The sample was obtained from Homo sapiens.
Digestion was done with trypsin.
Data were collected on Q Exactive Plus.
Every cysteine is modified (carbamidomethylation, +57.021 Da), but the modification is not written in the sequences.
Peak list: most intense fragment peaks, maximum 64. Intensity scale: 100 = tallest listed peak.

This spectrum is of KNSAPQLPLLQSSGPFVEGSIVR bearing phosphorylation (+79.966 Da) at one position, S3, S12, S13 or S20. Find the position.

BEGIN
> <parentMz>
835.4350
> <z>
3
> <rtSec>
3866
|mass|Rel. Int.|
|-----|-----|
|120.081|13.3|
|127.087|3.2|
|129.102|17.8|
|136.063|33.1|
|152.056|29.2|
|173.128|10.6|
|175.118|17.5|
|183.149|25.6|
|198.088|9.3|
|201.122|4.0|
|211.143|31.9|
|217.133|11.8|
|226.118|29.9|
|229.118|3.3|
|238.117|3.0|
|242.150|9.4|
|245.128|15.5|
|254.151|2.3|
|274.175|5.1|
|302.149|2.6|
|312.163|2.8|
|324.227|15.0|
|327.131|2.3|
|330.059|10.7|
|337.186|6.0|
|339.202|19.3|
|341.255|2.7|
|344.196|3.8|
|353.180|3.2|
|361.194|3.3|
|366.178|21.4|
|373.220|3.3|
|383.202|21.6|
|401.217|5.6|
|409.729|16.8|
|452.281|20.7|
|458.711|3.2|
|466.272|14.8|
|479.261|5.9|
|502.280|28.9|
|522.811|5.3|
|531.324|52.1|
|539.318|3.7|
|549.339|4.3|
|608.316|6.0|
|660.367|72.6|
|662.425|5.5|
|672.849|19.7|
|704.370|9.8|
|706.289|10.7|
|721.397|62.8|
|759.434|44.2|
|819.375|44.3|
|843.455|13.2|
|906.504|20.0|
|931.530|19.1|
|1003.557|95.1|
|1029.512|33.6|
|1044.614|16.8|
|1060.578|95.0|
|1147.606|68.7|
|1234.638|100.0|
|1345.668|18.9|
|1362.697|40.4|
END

The modification is on S3: KNS[Phospho]APQLPLLQSSGPFVEGSIVR. Supporting ion data: b7 at 819.375, y12 at 1234.638 and y13 at 1362.697. Fit: S3, not S12. S3 fits b7 at 819.375, y11 at 1147.606 and y12 at 1234.638; the alternative, S13, fails to. The ion evidence from y6 at 660.367, y10 at 1060.578 and y12 at 1234.638 matches a modified S3 and not a modification on S20.

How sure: 0.99
Annotated peaks:
m/z 120.081: immonium F
m/z 173.128: SI-CO internal
m/z 175.118: y1
m/z 183.149: LP-CO internal
m/z 201.122: SI internal
m/z 211.143: LP internal
m/z 217.133: PF-CO internal
m/z 226.118: b2-NH3
m/z 229.118: VE internal
m/z 242.150: QL internal
m/z 245.128: PF internal
m/z 302.149: GPF internal
m/z 312.163: b3-H3PO4
m/z 324.227: LPL internal
m/z 339.202: PQL internal
m/z 344.196: PFV internal
m/z 383.202: b4-H3PO4
m/z 401.217: GPFV internal
m/z 409.729: b8-H3PO4^2
m/z 458.711: b8^2
m/z 466.272: b9-H3PO4^2
m/z 502.280: y9^2
m/z 522.811: b10-H3PO4^2
m/z 531.324: y5
m/z 539.318: PLLQS internal
m/z 549.339: PQLPL internal
m/z 608.316: b6-H3PO4
m/z 660.367: y6
m/z 662.425: PQLPLL internal
m/z 672.849: y13-H2O^2
m/z 706.289: b6
m/z 721.397: b7-H3PO4
m/z 759.434: y7
m/z 819.375: b7
m/z 843.455: y16^2
m/z 906.504: y8
m/z 931.530: b9-H3PO4
m/z 1003.557: y9
m/z 1029.512: b9
m/z 1044.614: b10-H3PO4
m/z 1060.578: y10
m/z 1147.606: y11
m/z 1234.638: y12
m/z 1345.668: y13-NH3
m/z 1362.697: y13